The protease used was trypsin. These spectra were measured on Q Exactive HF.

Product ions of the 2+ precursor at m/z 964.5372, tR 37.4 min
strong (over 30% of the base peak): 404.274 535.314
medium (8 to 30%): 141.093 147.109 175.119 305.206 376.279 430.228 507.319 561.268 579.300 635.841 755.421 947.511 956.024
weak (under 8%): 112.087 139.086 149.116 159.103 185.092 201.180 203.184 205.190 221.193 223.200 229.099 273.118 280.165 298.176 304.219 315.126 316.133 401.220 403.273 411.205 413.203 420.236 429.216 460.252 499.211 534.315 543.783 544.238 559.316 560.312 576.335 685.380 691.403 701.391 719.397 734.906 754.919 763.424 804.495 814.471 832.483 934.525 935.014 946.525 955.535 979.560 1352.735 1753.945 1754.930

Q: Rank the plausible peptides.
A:
* [+304.2054]-DRPFEHALVVGIDR, 99%

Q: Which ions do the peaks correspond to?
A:
175.119	y1
635.841	b8++
956.024	p-NH3++
579.300	b7++
755.421	y13++ isotope
754.919	y13++
420.236	b1
1352.735	y12
576.335	b2
955.535	p-H2O++
1753.945	b13
979.560	y9
559.316	y5
685.380	b9++
273.118	y2-NH3
763.424	b11++
112.087	imm(R-NH3)
460.252	y4
734.906	b10++

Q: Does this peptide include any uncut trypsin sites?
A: Missed sites: 0.

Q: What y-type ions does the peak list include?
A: y1, y4, y5, y9, y12 and y13.